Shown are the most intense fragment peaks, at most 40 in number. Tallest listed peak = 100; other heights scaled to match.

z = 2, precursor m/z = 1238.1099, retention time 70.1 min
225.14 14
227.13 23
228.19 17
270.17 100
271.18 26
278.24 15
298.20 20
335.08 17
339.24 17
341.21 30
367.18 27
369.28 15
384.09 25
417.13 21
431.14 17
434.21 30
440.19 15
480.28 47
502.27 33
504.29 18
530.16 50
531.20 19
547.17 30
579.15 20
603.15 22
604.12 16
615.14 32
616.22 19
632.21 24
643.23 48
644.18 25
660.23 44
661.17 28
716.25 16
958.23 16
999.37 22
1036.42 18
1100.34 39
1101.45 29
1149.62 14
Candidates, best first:
  GVLLNYPEAAAYITC[Carbamidomethyl]FIM[Oxidation]EGAR: 60%
Observed mass: 2474.205 Da
Labelled peaks:
225.14 14 n/a
227.13 23 n/a
228.19 17 n/a
270.17 100 b3
271.18 26 n/a
278.24 15 n/a
298.20 20 n/a
335.08 17 n/a
339.24 17 n/a
341.21 30 n/a
367.18 27 n/a
369.28 15 n/a
384.09 25 n/a
417.13 21 n/a
431.14 17 n/a
434.21 30 n/a
440.19 15 n/a
480.28 47 b5-NH3
502.27 33 n/a
504.29 18 n/a
530.16 50 n/a
531.20 19 n/a
547.17 30 n/a
579.15 20 y5
603.15 22 n/a
604.12 16 n/a
615.14 32 n/a
616.22 19 n/a
632.21 24 a6
643.23 48 b6-NH3
644.18 25 b6-NH3+i
660.23 44 b6
661.17 28 n/a
716.25 16 n/a
958.23 16 n/a
999.37 22 y8
1036.42 18 n/a
1100.34 39 y9
1101.45 29 y9+i
1149.62 14 n/a

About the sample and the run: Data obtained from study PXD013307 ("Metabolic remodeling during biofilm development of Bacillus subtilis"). Species: Bacillus subtilis subsp. subtilis NCIB 3610 = ATCC 6051 = DSM 10. Experimental condition: strain: NCIB 3610; material: pellicle biofilm cells; time: 32 h. The protein sample was treated with trypsin for digestion. Fragmentation: HCD. Fragment masses are of low resolution, good to about 0.5 m/z.